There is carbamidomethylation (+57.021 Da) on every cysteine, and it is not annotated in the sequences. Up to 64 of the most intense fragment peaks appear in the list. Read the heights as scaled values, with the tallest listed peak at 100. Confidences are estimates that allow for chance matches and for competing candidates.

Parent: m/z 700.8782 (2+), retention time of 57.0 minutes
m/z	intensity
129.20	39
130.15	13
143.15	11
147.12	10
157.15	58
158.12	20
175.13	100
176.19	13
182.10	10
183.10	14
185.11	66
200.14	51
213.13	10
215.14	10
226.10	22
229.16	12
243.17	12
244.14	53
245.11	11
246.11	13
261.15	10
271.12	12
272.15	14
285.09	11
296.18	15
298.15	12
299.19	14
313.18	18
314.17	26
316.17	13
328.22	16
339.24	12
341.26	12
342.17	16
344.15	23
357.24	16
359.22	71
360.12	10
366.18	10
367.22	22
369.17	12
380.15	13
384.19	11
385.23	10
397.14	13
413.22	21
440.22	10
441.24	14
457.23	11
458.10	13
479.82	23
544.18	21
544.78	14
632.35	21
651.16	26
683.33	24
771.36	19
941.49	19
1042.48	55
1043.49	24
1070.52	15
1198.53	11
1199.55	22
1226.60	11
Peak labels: 175.13: y1, 246.11: y2, 359.22: y3, 632.35: y6, 479.82: y9++, 185.11: b2, 314.17: b3, 1042.48: b10, 1226.60: b12, 229.16: y2-NH3, 341.26: y3-H2O, 342.17: y3-NH3, 457.23: y4-NH3, 771.36: y7-NH3, 941.49: y9-NH3, 1070.52: y10-NH3, 1199.55: y11-NH3, 296.18: b3-H2O, 157.15: a2, 360.12: y3 iso1, 1043.49: b10 iso1
First choice: ALEEGIRTGDLAR (prob. 99%)
Modified residues: none | Chemical formula: C58H101N19O21 | Theoretical neutral mass: 1399.7419 Da | Error: -0.1 ppm | Backbone bonds with an ion: 7 of 12 | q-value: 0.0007 | Taxon: Escherichia coli | Order not fixed by the main ion series: A1-L2, G5-R7, T8-D10

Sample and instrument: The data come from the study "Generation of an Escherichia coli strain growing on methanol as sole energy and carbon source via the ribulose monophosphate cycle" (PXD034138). The sample was taken from Escherichia coli. Conditions of this sample: material: cells. Protein cleavage by trypsin. The experiment used Orbitrap Fusion Lumos as its mass spectrometer. Fragment m/z values are accurate only to about 0.5.